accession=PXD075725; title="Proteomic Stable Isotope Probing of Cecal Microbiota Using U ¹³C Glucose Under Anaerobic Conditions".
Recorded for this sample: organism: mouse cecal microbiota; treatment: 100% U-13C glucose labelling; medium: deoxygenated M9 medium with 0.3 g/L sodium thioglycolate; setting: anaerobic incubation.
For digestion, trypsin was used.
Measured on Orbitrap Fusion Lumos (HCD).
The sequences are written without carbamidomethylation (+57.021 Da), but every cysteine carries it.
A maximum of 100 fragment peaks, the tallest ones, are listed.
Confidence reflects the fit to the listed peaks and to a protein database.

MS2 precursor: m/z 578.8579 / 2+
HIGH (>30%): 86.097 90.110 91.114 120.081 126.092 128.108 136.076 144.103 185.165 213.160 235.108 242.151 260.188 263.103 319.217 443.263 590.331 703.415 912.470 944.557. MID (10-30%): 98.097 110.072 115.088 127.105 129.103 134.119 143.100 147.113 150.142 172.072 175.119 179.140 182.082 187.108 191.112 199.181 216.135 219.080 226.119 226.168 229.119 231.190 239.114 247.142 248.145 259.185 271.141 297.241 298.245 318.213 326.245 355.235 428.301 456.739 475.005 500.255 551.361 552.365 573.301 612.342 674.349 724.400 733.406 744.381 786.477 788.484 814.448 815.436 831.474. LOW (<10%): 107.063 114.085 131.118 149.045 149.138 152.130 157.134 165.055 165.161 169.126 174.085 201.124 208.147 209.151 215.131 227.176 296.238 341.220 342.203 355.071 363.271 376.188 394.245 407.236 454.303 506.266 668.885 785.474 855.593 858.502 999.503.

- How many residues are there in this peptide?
  Length: 10 residues.

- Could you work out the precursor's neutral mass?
  Mass (neutral) 1155.701 Da, computed as (m/z − 1.00728) × 2.

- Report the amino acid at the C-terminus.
  K (lysine).

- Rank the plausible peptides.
  IVLQLFPQAK, probability 99%

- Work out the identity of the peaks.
  185.165,a2
86.097,Imm-L/I
443.263,y4
213.160,b2
120.081,Imm-F
703.415,y6
944.557,y8
590.331,y5
831.474,y7
814.448,y7-NH3
129.103,y1-H2O
573.301,y5-NH3
147.113,y1
326.245,b3
355.235,LQL internal
201.124,y2-NH3
454.303,b4
341.220,VLQ internal

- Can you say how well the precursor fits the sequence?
  m/z (calc) = 578.8581; error = -0.3 ppm.

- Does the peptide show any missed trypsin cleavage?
  No site was missed.

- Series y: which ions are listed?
  y1, y4, y5, y6, y7 and y8.